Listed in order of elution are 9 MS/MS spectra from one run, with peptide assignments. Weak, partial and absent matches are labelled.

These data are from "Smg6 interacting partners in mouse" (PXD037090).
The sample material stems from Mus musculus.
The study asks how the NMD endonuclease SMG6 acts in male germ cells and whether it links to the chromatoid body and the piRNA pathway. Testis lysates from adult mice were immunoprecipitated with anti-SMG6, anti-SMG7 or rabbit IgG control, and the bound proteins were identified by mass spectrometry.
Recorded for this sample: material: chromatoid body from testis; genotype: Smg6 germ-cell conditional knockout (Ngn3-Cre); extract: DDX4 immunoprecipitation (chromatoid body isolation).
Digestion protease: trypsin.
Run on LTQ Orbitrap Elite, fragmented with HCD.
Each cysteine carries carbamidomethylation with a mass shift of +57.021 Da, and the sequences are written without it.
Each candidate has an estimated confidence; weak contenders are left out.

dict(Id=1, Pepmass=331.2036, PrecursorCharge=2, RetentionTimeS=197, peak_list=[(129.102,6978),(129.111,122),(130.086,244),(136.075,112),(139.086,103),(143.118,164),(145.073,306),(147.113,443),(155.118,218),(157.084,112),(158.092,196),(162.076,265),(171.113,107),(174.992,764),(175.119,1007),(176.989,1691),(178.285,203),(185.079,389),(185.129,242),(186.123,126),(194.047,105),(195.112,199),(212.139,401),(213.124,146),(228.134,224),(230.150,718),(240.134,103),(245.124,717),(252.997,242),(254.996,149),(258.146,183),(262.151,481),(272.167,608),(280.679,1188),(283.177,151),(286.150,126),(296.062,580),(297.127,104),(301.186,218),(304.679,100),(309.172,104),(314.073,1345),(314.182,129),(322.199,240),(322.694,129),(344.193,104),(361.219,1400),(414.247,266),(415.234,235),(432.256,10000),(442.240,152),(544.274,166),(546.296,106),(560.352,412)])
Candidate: no peptide assigned
Precursor neutral mass: 660.393 Da

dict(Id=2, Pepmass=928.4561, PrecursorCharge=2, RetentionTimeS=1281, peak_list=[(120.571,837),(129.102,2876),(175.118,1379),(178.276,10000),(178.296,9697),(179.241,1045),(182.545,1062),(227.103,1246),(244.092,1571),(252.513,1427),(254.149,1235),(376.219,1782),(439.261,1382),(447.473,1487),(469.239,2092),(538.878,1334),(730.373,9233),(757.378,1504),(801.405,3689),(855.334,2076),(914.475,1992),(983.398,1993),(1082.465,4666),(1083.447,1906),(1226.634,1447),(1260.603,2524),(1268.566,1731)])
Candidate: no peptide assigned
Precursor neutral mass: 1854.898 Da

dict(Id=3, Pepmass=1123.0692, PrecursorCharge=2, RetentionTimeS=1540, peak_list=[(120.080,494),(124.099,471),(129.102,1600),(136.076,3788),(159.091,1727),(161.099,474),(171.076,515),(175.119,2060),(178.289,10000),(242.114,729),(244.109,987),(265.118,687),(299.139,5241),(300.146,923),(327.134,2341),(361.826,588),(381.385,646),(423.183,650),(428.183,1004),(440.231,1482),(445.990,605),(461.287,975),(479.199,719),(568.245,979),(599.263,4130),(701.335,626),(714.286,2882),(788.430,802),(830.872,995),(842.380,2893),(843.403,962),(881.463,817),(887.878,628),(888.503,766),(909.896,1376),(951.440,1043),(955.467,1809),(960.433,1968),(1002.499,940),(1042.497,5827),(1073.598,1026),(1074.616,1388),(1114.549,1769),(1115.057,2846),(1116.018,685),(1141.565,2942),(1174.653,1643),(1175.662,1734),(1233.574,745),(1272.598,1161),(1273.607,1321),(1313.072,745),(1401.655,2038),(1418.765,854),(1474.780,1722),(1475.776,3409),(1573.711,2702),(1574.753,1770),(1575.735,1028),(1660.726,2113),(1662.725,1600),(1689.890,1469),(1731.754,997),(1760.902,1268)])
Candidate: unidentified
Precursor neutral mass: 2244.124 Da

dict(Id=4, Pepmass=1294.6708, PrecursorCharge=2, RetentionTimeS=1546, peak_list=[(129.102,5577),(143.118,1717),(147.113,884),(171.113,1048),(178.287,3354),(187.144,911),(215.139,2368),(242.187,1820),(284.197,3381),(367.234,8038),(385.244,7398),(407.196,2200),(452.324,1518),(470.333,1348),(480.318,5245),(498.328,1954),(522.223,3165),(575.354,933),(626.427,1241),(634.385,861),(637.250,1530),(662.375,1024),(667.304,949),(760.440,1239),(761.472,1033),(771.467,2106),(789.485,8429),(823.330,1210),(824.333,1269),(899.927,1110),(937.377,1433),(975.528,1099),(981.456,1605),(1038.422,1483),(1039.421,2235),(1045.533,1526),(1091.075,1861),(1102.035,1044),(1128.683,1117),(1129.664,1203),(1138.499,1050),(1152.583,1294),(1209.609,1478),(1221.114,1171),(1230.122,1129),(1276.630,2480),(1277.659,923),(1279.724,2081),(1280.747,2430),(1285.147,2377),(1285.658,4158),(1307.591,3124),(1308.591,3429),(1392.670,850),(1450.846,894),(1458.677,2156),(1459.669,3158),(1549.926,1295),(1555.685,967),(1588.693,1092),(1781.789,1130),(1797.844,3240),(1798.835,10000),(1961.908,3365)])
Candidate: no confident match
Precursor neutral mass: 2587.327 Da

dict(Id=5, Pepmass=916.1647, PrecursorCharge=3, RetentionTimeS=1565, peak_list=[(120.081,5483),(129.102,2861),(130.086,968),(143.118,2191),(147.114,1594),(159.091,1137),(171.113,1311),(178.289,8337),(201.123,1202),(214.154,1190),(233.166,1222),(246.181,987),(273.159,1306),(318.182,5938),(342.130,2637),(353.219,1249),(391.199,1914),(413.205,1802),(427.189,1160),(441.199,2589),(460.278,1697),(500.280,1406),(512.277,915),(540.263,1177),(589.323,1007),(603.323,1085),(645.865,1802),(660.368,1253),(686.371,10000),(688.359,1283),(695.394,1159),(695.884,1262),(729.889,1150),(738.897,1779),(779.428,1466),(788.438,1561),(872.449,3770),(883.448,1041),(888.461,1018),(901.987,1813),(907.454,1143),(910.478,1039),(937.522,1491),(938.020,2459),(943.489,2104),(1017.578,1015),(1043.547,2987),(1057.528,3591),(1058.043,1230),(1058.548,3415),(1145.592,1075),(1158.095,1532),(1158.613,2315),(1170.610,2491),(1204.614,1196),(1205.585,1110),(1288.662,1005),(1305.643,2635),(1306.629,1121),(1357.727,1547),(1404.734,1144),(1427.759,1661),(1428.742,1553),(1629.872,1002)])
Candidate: GLFISIHDKGHIASVLNAWPEDVVK isolated at M+1
Match probability: 90%
Elemental formula: C127H197N33O35
Precursor neutral mass: 2745.472 Da (M+1 peak)
Residues the ladder does not order: G1-L2, S5-I6, H7-H11, D22-V23
Fragment matches: y1 = 147.114, y2 = 246.181, y4 = 460.278, y5 = 589.323, y6 = 686.371, y7 = 872.449, y8 = 943.489, y9 = 1057.528, y10 = 1170.610, y13 = 1427.759, y19++ = 1058.043, y21++ = 1158.095, b2 = 171.113, b3 = 318.182, b11++ = 603.323, b13++ = 695.394, b14++ = 738.897, b15++ = 788.438, b17++ = 901.987, b18++ = 937.522, y1-H2O = 129.102, y1-NH3 = 130.086, b5-H2O = 500.280, b14-H2O++ = 729.889, b15-H2O++ = 779.428, a2 = 143.118, internal-IS = 201.123, internal-PED = 342.130, internal-PEDV = 441.199, internal-PEDVV = 540.263, imm. F = 120.081, imm. W = 159.091, b18++ M+1 = 938.020, y19++ M+1 = 1058.548

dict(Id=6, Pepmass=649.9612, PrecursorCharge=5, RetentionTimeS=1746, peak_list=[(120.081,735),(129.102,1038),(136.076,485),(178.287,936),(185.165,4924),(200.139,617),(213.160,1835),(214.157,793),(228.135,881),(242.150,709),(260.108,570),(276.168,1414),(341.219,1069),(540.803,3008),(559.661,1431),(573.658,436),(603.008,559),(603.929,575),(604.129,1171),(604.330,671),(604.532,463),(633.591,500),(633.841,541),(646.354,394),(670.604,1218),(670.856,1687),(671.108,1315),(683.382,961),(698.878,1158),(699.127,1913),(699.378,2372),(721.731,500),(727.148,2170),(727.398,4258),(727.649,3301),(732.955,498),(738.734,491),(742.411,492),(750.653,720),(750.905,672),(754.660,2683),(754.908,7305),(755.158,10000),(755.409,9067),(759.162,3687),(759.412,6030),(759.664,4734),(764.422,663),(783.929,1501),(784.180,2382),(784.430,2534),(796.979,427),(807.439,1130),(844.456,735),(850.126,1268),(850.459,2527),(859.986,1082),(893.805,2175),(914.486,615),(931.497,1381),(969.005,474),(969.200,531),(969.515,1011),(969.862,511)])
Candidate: unknown
Precursor neutral mass: 3244.770 Da

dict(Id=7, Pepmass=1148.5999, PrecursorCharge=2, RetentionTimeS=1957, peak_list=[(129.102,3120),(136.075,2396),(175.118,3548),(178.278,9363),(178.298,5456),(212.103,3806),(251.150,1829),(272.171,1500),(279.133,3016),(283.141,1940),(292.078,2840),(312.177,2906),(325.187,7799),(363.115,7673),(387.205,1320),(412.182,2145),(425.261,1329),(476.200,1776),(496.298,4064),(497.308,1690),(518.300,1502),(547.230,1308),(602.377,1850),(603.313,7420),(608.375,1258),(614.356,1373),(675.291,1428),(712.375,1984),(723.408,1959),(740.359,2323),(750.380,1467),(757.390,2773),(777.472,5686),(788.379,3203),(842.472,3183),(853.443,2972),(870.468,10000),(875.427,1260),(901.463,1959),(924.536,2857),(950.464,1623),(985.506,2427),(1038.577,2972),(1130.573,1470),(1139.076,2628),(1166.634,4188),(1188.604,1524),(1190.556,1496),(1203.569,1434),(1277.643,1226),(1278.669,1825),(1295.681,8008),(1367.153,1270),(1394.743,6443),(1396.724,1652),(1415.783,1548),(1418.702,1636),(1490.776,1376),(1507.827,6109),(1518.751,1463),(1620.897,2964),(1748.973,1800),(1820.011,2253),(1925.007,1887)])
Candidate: no confident match
Precursor neutral mass: 2295.185 Da

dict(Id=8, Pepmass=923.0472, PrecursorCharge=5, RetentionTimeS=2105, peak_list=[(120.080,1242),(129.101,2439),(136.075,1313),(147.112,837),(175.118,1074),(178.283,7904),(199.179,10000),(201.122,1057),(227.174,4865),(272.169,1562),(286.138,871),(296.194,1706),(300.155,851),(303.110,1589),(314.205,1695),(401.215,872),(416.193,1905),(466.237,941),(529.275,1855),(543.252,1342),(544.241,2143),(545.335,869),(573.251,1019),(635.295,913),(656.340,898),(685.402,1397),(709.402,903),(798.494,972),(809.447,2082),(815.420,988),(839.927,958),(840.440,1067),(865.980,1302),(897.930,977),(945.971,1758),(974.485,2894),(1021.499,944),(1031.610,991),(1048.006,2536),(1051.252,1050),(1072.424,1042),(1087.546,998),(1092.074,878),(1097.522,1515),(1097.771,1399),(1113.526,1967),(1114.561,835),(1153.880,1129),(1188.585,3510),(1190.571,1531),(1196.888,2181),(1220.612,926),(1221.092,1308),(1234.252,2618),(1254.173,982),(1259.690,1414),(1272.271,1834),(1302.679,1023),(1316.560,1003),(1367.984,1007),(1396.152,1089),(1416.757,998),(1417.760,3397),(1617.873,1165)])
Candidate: no reliable match
Precursor neutral mass: 4610.200 Da

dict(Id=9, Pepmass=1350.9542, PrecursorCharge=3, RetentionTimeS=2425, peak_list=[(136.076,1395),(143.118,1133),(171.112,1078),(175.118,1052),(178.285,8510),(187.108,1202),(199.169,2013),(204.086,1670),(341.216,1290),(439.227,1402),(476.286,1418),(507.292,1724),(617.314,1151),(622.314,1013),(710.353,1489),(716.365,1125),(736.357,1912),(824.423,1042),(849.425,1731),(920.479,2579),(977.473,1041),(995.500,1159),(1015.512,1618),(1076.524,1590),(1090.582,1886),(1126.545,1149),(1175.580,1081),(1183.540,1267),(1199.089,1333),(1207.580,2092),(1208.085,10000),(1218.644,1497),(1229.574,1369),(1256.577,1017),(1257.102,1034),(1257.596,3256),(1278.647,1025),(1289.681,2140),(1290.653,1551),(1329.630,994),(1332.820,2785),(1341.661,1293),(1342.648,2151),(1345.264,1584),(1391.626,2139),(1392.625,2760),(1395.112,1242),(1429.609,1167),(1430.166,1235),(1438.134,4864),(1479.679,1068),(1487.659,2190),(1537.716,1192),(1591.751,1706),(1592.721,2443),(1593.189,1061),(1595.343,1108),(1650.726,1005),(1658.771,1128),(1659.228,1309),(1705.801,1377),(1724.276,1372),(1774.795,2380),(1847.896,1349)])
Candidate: no reliable match
Precursor neutral mass: 4049.841 Da